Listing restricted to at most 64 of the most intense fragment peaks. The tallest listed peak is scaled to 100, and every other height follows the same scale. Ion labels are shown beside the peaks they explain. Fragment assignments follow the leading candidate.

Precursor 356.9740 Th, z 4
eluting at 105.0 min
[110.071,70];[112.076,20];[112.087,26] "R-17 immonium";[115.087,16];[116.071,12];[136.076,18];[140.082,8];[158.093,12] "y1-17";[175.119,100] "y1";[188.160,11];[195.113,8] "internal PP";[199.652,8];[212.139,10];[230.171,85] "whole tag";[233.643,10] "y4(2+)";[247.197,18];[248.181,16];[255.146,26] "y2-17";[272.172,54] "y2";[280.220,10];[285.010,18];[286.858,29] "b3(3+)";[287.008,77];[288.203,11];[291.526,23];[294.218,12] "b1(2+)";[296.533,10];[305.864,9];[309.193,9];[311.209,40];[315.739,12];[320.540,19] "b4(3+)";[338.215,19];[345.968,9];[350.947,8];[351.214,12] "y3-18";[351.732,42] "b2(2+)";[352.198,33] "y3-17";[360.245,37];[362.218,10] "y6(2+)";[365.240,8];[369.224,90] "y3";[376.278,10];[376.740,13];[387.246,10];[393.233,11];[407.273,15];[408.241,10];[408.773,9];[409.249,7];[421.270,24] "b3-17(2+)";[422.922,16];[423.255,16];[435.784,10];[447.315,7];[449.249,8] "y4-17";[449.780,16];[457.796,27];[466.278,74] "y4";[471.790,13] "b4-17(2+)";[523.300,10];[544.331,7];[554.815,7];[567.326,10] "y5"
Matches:
1. [+229.1629]-K[+229.1629]DRTPPPR [0.99]
Modifications: a TMT 6/10/11-plex tag on the N-terminus and a TMT 6/10/11-plex tag on K1
Formula: C57[13C]8H111N17[15N]2O16
Precursor mass error: +0.3 ppm
Explained intensity: 49%
Bond coverage: 7 of 7
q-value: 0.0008
Precursor neutral mass: 1423.867 Da
Order not shown by the fragments: none

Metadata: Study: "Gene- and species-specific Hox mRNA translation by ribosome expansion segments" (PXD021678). The sample originates from Mus musculus. Proteolytic enzyme: trypsin. Tandem mass spectra were obtained on LTQ Orbitrap Elite by means of HCD fragmentation.